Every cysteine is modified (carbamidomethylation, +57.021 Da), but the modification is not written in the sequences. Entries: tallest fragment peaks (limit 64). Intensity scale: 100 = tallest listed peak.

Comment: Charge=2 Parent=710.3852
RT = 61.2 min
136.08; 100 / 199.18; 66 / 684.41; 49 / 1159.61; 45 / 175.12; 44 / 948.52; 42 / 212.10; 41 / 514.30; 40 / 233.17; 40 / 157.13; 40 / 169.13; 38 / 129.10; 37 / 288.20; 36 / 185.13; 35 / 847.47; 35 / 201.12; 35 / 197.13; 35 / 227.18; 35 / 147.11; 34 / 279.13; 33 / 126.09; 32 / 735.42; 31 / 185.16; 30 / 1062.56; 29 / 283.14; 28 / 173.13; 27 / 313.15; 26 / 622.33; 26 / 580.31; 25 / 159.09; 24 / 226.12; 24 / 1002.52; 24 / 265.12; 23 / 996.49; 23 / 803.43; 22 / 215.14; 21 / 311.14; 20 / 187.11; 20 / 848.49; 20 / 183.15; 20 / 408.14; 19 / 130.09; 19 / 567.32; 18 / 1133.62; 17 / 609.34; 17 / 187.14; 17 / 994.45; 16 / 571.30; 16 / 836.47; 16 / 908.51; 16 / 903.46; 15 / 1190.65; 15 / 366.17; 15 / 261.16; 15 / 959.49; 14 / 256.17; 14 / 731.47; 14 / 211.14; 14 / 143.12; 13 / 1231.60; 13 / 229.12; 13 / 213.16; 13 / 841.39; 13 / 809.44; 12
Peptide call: LFPNTYGLPEIR (confident)
Modified residues: none | Chemical formula: C67H102N16O18 | Precursor error: +0.0 ppm
Ions assigned:
136.08; 100 <immonium Y> / 199.18; 66 <n/a> / 684.41; 49 <y6> / 1159.61; 45 <y10> / 175.12; 44 <y1> / 948.52; 42 <y8> / 212.10; 41 <n/a> / 514.30; 40 <y4> / 233.17; 40 <a2> / 157.13; 40 <n/a> / 169.13; 38 <n/a> / 129.10; 37 <n/a> / 288.20; 36 <y2> / 185.13; 35 <n/a> / 847.47; 35 <y7> / 201.12; 35 <n/a> / 197.13; 35 <n/a> / 227.18; 35 <n/a> / 147.11; 34 <n/a> / 279.13; 33 <n/a> / 126.09; 32 <n/a> / 735.42; 31 <n/a> / 185.16; 30 <n/a> / 1062.56; 29 <y9> / 283.14; 28 <n/a> / 173.13; 27 <n/a> / 313.15; 26 <internal PNT> / 622.33; 26 <n/a> / 580.31; 25 <y10^2> / 159.09; 24 <n/a> / 226.12; 24 <n/a> / 1002.52; 24 <n/a> / 265.12; 23 <n/a> / 996.49; 23 <n/a> / 803.43; 22 <n/a> / 215.14; 21 <n/a> / 311.14; 20 <n/a> / 187.11; 20 <n/a> / 848.49; 20 <n/a> / 183.15; 20 <n/a> / 408.14; 19 <n/a> / 130.09; 19 <n/a> / 567.32; 18 <n/a> / 1133.62; 17 <n/a> / 609.34; 17 <n/a> / 187.14; 17 <n/a> / 994.45; 16 <n/a> / 571.30; 16 <y10-H2O^2> / 836.47; 16 <n/a> / 908.51; 16 <n/a> / 903.46; 15 <n/a> / 1190.65; 15 <n/a> / 366.17; 15 <n/a> / 261.16; 15 <b2> / 959.49; 14 <n/a> / 256.17; 14 <n/a> / 731.47; 14 <n/a> / 211.14; 14 <n/a> / 143.12; 13 <n/a> / 1231.60; 13 <n/a> / 229.12; 13 <n/a> / 213.16; 13 <n/a> / 841.39; 13 <n/a> / 809.44; 12 <n/a>

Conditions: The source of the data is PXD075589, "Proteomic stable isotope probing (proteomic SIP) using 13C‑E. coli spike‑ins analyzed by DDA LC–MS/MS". Sample conditions: organism: mouse gut microbiome with Escherichia coli spike-in; material: feces peptides spiked with E. coli peptides; treatment: 13C-labeled E. coli peptide spike-in; dose: 2 atom% 13C. The peptides come from proteins digested with trypsin. Fragment spectra were generated by HCD and measured on Orbitrap Fusion.